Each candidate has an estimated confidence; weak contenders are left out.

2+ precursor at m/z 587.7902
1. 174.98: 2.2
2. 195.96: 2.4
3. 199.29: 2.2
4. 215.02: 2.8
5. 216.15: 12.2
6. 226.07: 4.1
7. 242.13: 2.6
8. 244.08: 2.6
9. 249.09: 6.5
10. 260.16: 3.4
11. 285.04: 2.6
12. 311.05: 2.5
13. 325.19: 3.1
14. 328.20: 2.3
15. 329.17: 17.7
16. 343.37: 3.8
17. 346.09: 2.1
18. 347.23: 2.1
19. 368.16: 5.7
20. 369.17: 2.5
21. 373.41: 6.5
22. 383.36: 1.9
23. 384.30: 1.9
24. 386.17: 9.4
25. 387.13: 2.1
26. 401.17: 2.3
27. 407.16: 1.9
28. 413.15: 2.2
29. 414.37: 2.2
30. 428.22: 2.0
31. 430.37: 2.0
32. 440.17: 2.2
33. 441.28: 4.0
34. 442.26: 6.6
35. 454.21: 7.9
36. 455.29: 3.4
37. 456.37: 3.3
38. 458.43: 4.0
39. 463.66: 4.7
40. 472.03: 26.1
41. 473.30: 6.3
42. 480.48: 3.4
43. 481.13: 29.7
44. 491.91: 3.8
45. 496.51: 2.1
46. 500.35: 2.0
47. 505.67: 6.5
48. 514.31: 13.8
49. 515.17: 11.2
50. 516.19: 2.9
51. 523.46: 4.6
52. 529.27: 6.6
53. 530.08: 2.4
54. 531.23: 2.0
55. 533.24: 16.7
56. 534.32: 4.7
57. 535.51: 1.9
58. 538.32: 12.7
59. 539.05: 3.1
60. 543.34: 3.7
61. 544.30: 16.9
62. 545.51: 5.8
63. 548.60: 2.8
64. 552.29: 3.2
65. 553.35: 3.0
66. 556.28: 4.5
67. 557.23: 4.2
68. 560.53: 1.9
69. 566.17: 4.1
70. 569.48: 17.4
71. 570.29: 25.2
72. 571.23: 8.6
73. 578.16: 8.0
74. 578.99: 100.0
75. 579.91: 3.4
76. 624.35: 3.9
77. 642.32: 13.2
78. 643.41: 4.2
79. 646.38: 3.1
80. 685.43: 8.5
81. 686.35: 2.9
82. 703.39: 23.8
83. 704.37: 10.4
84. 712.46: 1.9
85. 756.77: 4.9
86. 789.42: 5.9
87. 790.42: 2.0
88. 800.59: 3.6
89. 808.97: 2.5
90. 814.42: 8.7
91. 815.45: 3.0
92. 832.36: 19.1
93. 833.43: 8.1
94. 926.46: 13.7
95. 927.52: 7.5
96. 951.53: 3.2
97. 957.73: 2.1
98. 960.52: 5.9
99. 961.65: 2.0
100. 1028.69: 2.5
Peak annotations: 249.09 y2 | 386.17 y3 | 533.24 y4 | 646.38 y5 | 703.39 y6 | 832.36 y7 | 960.52 y8 | 538.32 y9++ | 215.02 b2 | 529.27 b5 | 642.32 b6 | 789.42 b7 | 926.46 b8 | 514.31 b9++ | 368.16 y3-H2O | 814.42 y7-H2O | 325.19 b3-H2O | 454.21 b4-H2O | 624.35 b6-H2O | 578.99 precursor-H2O++ | 387.13 y3 isotope | 530.08 b5 isotope | 534.32 y4 isotope | 643.41 b6 isotope | 704.37 y6 isotope | 790.42 b7 isotope | 815.45 y7-H2O isotope | 833.43 y7 isotope | 927.52 b8 isotope | 961.65 y8 isotope
Top candidate: VDKEGIFHTE (99%)
Modified residues: none | Chemical formula: C52H79N13O18 | Calculated mass: 1173.5666 Da | Error: -0.6 ppm | Intensity explained: 47% | Backbone bonds with an ion: 9 of 9 | Protein: 6-phosphogluconate dehydrogenase, decarboxylating (HNR31_000106, A0A7W0BYS0) | Residues: 457-466 | Protein's organism: Thermaerobacillus caldiproteolyticus | Measured neutral mass: 1173.566 Da | Peptide ends: one end was not made by the enzyme

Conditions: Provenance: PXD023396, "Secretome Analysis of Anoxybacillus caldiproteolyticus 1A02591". Sample species: Thermaerobacillus caldiproteolyticus. Experimental condition: strain: 1A02591; material: culture supernatant (secretome); medium: casein medium (0.3% casein, 0.2% yeast extract, artificial seawater, pH 7.5); time: 12 h growth at 55°C; extract: TCA/acetone precipitated proteins, trypsin digest; genome: JAEILW000000000. The proteins had been digested by trypsin. The fragmentation method was CID, and the measurements were made on LTQ Orbitrap Elite. Fragment masses are of low resolution, good to about 0.5 m/z.